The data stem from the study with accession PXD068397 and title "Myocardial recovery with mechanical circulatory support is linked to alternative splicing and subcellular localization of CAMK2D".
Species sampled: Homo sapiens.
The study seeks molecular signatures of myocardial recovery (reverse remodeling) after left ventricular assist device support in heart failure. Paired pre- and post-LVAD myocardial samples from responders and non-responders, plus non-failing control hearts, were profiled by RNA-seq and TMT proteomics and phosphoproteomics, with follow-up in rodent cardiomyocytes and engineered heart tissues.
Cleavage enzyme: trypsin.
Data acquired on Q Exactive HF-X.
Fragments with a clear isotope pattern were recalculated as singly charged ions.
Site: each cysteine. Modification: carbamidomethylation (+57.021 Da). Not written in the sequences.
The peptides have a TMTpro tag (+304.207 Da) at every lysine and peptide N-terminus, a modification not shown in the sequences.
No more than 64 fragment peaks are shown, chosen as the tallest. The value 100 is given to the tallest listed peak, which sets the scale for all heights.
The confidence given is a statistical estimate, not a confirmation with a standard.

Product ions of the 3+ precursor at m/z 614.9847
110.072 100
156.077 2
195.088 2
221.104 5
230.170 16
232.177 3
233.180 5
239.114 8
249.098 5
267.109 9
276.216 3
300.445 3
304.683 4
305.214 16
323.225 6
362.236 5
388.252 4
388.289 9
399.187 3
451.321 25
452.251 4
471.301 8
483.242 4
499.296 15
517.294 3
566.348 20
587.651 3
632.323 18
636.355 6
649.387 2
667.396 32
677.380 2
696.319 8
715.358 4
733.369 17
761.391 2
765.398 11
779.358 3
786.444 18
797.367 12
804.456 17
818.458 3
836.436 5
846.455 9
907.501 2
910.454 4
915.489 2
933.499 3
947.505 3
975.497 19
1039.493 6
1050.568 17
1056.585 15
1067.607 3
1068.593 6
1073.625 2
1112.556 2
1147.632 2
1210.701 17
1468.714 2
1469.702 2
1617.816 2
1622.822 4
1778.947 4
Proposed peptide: M[Oxidation]EDTLEHTDK
How sure: high
Molecular formula: C65[13C]14H129N15[15N]4O28S
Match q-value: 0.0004
Protein match: A-kinase anchor protein 12 (AKAP12, Q02952)
Location: 1239-1248
Species: Homo sapiens
Observed mass: 1841.932 Da
What each peak is:
110.072 100 immonium H
156.077 2 ?
195.088 2 ?
221.104 5 internal-HT-H2O
230.170 16 ?
232.177 3 ?
233.180 5 ?
239.114 8 internal-HT
249.098 5 internal-EH-H2O
267.109 9 internal-EH
276.216 3 ?
300.445 3 ?
304.683 4 ?
305.214 16 tag ion
323.225 6 ?
362.236 5 ?
388.252 4 ?
388.289 9 ?
399.187 3 ?
451.321 25 y1
452.251 4 b1
471.301 8 ?
483.242 4 ?
499.296 15 ?
517.294 3 b2-CH4SO
566.348 20 y2
587.651 3 ?
632.323 18 b3-CH4SO
636.355 6 ?
649.387 2 y3-H2O
667.396 32 y3
677.380 2 ?
696.319 8 b3
715.358 4 ?
733.369 17 b4-CH4SO
761.391 2 ?
765.398 11 ?
779.358 3 b4-H2O
786.444 18 y4-H2O
797.367 12 b4
804.456 17 y4
818.458 3 ?
836.436 5 ?
846.455 9 b5-CH4SO
907.501 2 ?
910.454 4 b5
915.489 2 y5-H2O
933.499 3 y5
947.505 3 ?
975.497 19 b6-CH4SO
1039.493 6 b6
1050.568 17 ?
1056.585 15 ?
1067.607 3 ?
1068.593 6 ?
1073.625 2 ?
1112.556 2 b7-CH4SO
1147.632 2 y7
1210.701 17 ?
1468.714 2 ?
1469.702 2 ?
1617.816 2 ?
1622.822 4 ?
1778.947 4 ?